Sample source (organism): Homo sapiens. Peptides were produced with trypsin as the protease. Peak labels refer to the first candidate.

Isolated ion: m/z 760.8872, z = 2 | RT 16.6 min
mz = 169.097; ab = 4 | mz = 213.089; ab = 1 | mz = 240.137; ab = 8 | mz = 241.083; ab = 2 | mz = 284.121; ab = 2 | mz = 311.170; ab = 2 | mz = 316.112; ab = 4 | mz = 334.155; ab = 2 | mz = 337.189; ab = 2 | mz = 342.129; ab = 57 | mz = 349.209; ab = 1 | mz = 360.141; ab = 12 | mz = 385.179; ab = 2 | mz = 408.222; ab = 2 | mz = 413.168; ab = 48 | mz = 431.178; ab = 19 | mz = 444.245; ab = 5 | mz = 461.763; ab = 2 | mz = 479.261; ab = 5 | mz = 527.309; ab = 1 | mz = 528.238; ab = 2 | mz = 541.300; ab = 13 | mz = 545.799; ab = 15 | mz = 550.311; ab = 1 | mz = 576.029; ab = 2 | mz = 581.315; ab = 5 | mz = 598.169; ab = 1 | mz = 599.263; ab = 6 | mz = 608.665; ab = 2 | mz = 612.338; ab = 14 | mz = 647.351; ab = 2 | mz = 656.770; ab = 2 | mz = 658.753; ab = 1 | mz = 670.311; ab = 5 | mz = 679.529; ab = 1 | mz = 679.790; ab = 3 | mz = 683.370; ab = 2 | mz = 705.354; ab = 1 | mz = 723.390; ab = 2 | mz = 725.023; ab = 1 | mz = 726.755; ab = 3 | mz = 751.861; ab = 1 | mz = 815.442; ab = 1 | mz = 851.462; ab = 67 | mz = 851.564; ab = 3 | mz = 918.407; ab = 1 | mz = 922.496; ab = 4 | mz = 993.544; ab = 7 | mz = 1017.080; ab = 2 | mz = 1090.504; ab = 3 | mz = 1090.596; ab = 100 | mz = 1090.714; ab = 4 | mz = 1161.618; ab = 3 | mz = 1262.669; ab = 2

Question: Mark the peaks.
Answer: 444.245: y4, 541.300: y5 +P, 612.338: y6 +A, 683.370: y7 +A, 851.462: y9 +PA, 922.496: y10 +A, 993.544: y11 +A, 1090.596: y12 +P, 545.799: y12 2+, 1161.618: y13 +A, 581.315: y13 2+, 1262.669: y14 +T, 360.141: b3 +[Acetyl]-SET, 431.178: b4 +A, 528.238: b5 +P, 599.263: b6 +A, 670.311: b7 +A, 241.083: b2-H2O, 342.129: b3-H2O, 413.168: b4-H2O, 169.097: int. AP, 240.137: int. APA, 311.170: int. APAA, 337.189: int. PAAP, 408.222: int. PAAPA, 479.261: int. PAAPAA

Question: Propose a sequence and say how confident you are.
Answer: [Acetyl]-SETAPAAPAAAPPAEK (confident)

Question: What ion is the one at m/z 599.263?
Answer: That's b6 at m/z 599.263, in other words the first 6 residues (SETAPA), charge 1+.

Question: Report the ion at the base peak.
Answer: The ion at m/z 1090.596 is y12, corresponding to the last 12 residues (PAAPAAAPPAEK), charge 1+.